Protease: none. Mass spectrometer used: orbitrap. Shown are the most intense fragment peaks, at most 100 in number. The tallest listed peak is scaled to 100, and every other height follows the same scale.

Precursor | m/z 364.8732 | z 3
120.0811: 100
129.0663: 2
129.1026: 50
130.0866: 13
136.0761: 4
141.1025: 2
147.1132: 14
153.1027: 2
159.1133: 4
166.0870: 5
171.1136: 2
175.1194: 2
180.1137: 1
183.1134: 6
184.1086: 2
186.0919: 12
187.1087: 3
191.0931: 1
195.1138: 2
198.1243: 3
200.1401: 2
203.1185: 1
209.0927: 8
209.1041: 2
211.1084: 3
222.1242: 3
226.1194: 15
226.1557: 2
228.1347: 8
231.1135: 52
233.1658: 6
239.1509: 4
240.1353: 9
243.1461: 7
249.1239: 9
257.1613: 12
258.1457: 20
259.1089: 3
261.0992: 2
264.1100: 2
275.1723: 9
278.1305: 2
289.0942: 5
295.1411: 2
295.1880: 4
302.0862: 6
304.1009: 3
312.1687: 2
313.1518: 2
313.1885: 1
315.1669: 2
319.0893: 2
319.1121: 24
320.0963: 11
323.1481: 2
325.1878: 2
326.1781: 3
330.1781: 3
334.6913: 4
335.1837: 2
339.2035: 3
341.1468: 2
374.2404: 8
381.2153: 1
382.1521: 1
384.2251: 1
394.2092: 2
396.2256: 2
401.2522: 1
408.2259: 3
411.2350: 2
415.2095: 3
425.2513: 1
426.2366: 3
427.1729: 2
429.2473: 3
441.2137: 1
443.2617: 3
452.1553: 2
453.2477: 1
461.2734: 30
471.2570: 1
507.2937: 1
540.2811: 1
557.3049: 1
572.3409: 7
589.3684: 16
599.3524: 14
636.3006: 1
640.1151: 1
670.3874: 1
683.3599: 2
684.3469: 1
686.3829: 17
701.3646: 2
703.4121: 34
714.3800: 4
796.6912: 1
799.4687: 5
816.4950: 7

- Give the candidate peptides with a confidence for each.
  {"EFLNKSVQK": 0.99}

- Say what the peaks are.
  147.1132 y1+, 275.1723 y2+, 374.2404 y3+, 461.2734 y4+, 589.3684 y5+, 295.1880 y5++, 703.4121 y6+, 816.4950 y7+, 129.1026 y1-H2O+, 130.0866 y1-NH3+, 257.1613 y2-H2O+, 258.1457 y2-NH3+, 443.2617 y4-H2O+, 572.3409 y5-NH3+, 686.3829 y6-NH3+, 799.4687 y7-NH3+, 259.1089 b2-H2O+, 701.3646 b6-H2O+, 249.1239 a2+, 159.1133 SV-CO internal, 187.1087 SV internal, 200.1401 LN-CO internal, 228.1347 LN internal, 243.1461 NK internal, 312.1687 NKS-H2O internal, 315.1669 SVQ internal, 330.1781 NKS internal, 429.2473 NKSV internal, 120.0811 imm F

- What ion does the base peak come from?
  Ion imm F is the peak at m/z 120.0811: the immonium ion of phenylalanine.

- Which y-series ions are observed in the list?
  y1, y2, y3, y4, y5, y6 and y7.

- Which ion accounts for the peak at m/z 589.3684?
  The ion y5+ accounts for m/z 589.3684: the last 5 residues (KSVQK), charge 1+.